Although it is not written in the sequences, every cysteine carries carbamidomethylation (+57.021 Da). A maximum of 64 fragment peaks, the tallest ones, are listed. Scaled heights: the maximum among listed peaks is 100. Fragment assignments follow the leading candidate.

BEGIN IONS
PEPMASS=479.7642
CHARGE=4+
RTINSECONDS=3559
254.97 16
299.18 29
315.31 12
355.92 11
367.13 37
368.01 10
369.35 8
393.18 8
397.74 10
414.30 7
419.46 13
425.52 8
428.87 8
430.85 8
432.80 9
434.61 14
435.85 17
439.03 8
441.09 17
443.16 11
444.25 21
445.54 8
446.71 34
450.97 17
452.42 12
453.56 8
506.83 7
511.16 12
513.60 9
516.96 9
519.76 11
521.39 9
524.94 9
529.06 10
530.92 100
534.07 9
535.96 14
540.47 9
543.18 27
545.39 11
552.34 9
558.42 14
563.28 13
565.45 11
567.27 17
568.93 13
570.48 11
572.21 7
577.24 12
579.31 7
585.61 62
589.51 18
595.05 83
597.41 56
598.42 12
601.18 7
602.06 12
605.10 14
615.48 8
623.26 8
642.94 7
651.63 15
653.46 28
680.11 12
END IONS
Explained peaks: 558.42 is y5, 615.48 is y6 +G, 414.30 is y8++ +VI, 545.39 is b10++, 595.05 is b11++ +V, 651.63 is b12++ +I, 680.11 is b13++ +G
Sequence: DGVNSKKNVFVIGATNRP (good, 90%)
Theoretical neutral mass: 1915.0276 Da | Matched intensity: 14% | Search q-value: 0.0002 | Protein match: Cell division cycle protein 48 (cdc48, Q9P3A7) | Position in protein: 628-645 | Organism: Schizosaccharomyces pombe | Order taken from the database: D1-F10, A14-P18

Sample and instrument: Biological source: Schizosaccharomyces pombe OY26. Sample conditions: strain: oy26; material: whole cell lysate; extract: in-gel digest with AspN. Proteolysis: Asp-N. Spectra were acquired by CID fragmentation; the instrument was LTQ Orbitrap Elite. Fragment tolerance: 0.5 m/z.